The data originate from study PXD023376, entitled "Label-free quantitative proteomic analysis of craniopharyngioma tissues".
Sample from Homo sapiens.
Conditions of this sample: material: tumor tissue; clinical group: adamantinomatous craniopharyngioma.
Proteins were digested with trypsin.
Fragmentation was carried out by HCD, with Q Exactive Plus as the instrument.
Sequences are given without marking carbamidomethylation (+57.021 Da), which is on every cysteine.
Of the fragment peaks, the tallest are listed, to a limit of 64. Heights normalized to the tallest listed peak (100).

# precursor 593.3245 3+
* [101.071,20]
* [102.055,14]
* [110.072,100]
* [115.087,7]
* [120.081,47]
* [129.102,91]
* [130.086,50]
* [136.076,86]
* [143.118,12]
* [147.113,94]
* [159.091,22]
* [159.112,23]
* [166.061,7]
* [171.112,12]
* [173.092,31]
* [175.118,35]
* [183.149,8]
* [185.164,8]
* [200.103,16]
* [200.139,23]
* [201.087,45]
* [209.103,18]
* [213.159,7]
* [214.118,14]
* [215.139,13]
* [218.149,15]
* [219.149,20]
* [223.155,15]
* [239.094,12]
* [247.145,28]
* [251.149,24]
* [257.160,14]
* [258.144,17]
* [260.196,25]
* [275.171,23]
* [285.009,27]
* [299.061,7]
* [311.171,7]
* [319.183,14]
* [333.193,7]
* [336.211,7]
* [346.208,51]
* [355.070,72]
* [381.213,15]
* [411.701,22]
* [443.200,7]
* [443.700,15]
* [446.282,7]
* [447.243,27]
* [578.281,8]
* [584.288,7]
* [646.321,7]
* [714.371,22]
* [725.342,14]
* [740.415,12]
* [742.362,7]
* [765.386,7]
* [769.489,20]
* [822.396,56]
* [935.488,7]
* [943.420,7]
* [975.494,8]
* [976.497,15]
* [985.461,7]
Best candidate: NLHNQQHHPLWLIK [low, 60%] / something else [low, 40%]
Fragment ions:
m/z 101.071: Q immonium
m/z 110.072: H immonium
m/z 129.102: y1-H2O
m/z 130.086: y1-NH3
m/z 147.113: y1
m/z 159.091: W immonium
m/z 200.139: a2
m/z 260.196: y2
m/z 769.489: y6